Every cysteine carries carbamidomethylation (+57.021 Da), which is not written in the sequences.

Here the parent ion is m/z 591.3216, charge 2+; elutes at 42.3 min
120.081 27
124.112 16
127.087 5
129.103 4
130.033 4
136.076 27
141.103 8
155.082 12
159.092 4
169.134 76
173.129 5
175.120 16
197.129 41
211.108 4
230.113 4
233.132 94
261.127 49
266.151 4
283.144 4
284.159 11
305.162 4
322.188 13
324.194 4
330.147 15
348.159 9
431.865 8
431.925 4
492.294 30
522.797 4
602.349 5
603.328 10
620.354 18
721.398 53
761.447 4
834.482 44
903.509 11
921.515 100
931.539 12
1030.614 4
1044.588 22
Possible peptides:
1. M(ox)LSLTQGLFR (99%)
Molecular formula: C52H88N14O15S | Theoretical neutral mass: 1180.6274 Da | Backbone bonds with an ion: 7 of 9 | Protein match: Small ribosomal subunit protein uS5m (MRPS5, P82675) | Position in protein: 342-351 | Species: Homo sapiens
Peaks accounted for:
120.081 27 imm(F)
124.112 16 none
127.087 5 none
129.103 4 none
130.033 4 none
136.076 27 none
141.103 8 none
155.082 12 none
159.092 4 none
169.134 76 none
173.129 5 none
175.120 16 y1
197.129 41 b2-64
211.108 4 none
230.113 4 internal TQ
233.132 94 a2
261.127 49 b2
266.151 4 none
283.144 4 none
284.159 11 b3-64
305.162 4 y2-17
322.188 13 y2
324.194 4 none
330.147 15 b3-18
348.159 9 b3
431.865 8 none
431.925 4 none
492.294 30 y4
522.797 4 none
602.349 5 none
603.328 10 y5-17
620.354 18 y5
721.398 53 y6
761.447 4 none
834.482 44 y7
903.509 11 y8-18
921.515 100 y8
931.539 12 none
1030.614 4 none
1044.588 22 none

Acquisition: The sample material stems from Homo sapiens. How were the ions fragmented? By HCD.